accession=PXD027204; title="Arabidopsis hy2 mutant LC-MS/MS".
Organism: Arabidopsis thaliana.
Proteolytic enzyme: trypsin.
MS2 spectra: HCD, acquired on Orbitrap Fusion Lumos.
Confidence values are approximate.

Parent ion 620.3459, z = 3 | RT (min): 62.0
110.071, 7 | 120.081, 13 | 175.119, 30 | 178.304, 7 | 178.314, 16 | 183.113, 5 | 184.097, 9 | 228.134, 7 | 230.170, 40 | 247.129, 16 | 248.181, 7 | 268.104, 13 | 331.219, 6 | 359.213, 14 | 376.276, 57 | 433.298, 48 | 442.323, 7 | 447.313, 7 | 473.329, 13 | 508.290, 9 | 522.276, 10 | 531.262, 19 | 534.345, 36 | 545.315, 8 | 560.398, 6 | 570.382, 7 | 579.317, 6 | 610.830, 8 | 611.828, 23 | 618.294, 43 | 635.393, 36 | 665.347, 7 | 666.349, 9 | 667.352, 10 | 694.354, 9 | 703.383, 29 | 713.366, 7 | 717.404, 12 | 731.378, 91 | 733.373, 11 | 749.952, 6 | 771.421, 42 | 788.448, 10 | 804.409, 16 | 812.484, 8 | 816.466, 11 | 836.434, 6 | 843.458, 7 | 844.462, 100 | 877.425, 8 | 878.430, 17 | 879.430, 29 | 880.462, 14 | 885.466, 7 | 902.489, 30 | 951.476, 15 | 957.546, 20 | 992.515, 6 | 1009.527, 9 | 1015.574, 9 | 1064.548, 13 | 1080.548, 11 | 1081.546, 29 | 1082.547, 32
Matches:
1. [+229.1629]-EGDSILINH[+15.9949]TTGK[+229.1629]: strong
Modifications: a TMT 6/10/11-plex tag on the N-terminus, oxidation on H9 and a TMT 6/10/11-plex tag on K13
Chemical formula: C74[13C]8H137N19[15N]2O27
Error: -2.3 ppm
Share of listed intensity explained: 60%
Backbone bonds with an ion: 11 of 12
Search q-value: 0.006
Order not shown by the fragments: G2-D3
Peak labels: H immonium at 110.071 | int(IN) at 228.134 | tag ion at 230.170 | int(NH[+15.9949]) at 268.104 | a1 at 331.219 | b1 at 359.213 | y1 at 376.276 | y2 at 433.298 | y7²⁺ at 508.290 | b3 at 531.262 | y3 at 534.345 | b4 at 618.294 | y4 at 635.393 | a5 at 703.383 | b5-H2O at 713.366 | b5 at 731.378 | b12-H2O²⁺ at 733.373 | y5-NH3 at 771.421 | y5 at 788.448 | a6 at 816.466 | b6 at 844.462 | y6-NH3 at 885.466 | y6 at 902.489 | b7 at 957.546 | y7 at 1015.574